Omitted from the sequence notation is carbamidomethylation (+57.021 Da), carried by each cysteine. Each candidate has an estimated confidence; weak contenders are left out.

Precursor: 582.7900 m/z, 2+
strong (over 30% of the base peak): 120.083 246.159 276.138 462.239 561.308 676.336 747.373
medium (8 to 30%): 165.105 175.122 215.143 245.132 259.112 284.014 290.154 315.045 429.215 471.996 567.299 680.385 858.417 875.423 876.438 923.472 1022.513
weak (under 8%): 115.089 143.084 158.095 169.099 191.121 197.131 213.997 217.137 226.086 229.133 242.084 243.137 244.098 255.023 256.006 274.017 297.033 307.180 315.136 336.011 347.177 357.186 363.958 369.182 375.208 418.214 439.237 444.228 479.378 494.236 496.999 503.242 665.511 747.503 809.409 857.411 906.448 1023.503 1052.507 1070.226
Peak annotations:
- y1, 175.122
- y2, 246.159
- y3, 375.208
- y4, 462.239
- y5, 561.308
- y6, 676.336
- y7, 747.373
- y9, 1022.513
- b2, 143.084
- b3, 290.154
- b4, 418.214
- y1-NH3, 158.095
- y2-NH3, 229.133
- y4-H2O, 444.228
- y8-H2O++, 429.215
- y9-NH3++, 503.242
- a2, 115.089
- internal-FQ, 276.138
- internal-QAD, 315.136
- internal-AFQ, 347.177
- immonium F, 120.083
Ranking: {"AAFQADVSEAR": 0.99}
Molecular formula: C49H77N15O18 | Theoretical neutral mass: 1163.5571 Da | Error: +7.2 ppm | Intensity explained: 64% | Cleavages seen: 9 of 10 | Protein: (3R)-3-hydroxyacyl-CoA dehydrogenase (HSD17B8, Q92506) | Protein positions: 70-80 | Neutral mass: 1163.565 Da | Stretches of unproven order: none

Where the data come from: The sample was prepared from Homo sapiens. MS/MS fragmentation: HCD.